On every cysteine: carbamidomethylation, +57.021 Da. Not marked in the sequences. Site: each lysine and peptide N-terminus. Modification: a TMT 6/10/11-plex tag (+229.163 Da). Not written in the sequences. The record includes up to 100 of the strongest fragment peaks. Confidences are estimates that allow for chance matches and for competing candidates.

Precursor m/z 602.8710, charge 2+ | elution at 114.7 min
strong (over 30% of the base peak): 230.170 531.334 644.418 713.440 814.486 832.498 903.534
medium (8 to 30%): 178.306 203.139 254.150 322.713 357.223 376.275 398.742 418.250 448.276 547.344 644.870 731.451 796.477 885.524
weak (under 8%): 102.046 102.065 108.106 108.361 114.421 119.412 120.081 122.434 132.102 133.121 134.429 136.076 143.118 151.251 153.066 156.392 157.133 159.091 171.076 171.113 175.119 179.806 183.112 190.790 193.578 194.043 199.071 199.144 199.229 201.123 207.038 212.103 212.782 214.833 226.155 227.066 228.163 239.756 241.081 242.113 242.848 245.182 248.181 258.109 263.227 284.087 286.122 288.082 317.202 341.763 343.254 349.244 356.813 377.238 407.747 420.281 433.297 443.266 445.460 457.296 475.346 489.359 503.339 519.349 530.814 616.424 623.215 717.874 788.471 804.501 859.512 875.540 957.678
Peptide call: STLISTAVAL
Match confidence: almost certain, 99%
PTMs: only the fixed ones
Elemental formula: C51[13C]4H98N11[15N]O17
Mass error: -0.2 ppm
Bond coverage: 9 of 9
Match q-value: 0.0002
Source protein: Xanthine dehydrogenase/oxidase (Xdh, Q00519)
Species: Mus musculus
Order not fixed by the main ion series: none
Marked peaks:
y1+ +L: 132.10
y2+ +A: 203.14
b1+ +S: 317.20
b2+ +T: 418.25
b3+ +L: 531.33
b4+ +I: 644.42
b5+ +S: 731.45
b6+ +T: 832.50
b7+ +A: 903.53
b5-H2O+: 713.44
b6-H2O+: 814.49
b7-H2O+: 885.52
a3+: 503.34
a4+: 616.42
a6+: 804.50
a7+: 875.54
AV-CO internal: 143.12
AV internal: 171.11
IS-H2O internal: 183.11
IS internal: 201.12
intact tag: 230.17

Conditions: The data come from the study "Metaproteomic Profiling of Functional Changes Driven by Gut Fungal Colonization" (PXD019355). Source organism: Mus musculus. Protein digestion was performed with trypsin. Setup: Orbitrap Fusion Lumos, HCD.